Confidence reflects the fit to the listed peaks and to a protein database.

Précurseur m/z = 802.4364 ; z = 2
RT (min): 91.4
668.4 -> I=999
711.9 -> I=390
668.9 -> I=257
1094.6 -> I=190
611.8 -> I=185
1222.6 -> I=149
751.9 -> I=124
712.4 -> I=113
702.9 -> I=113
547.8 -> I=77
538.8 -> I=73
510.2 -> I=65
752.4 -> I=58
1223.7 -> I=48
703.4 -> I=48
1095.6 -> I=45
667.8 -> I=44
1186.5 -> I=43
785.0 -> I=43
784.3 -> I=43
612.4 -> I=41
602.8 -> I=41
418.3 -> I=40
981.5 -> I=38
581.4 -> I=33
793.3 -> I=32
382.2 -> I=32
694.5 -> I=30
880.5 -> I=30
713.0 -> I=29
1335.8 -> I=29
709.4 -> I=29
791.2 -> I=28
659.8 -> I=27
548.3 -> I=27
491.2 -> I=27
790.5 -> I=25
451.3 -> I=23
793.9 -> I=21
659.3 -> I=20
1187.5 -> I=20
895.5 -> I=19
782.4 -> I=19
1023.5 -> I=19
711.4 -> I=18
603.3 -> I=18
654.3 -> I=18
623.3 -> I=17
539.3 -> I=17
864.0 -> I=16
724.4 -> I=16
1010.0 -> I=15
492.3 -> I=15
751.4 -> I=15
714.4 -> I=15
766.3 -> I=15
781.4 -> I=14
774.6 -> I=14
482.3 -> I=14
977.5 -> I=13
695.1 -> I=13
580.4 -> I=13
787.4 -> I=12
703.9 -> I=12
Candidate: (tmtpro)-IYQGNTLQISY
Posterior probability: 99%
Other candidates: none found
Precursor error: +0.3 ppm
Matched intensity: 20%
Bond coverage: 8 of 10
Peptide ends: one end was not made by the enzyme
Order taken from the database: G4-N5, S10-Y11
Fragment matches:
382.2	y3
510.2	y4
1186.5	y10
418.3	b1
581.4	b2
709.4	b3
880.5	b5
981.5	b6
1094.6	b7
1222.6	b8
1335.8	b9
793.3	parent-H2O++
1095.6	b7 isotope
1187.5	y10 isotope
1223.7	b8 isotope

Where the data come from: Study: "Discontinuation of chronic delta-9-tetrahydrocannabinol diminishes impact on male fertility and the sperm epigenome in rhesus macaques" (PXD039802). Material from Macaca mulatta was analysed. Experimental condition: run type: fraction series; material: seminal fluid; mixed conditions: pre-THC, moderate THC, heavy THC and post-discontinuation samples plus pooled reference. Digestion was done with trypsin. What were the spectra measured on? Orbitrap Fusion. The fragment scans are low resolution (about ±0.5 m/z).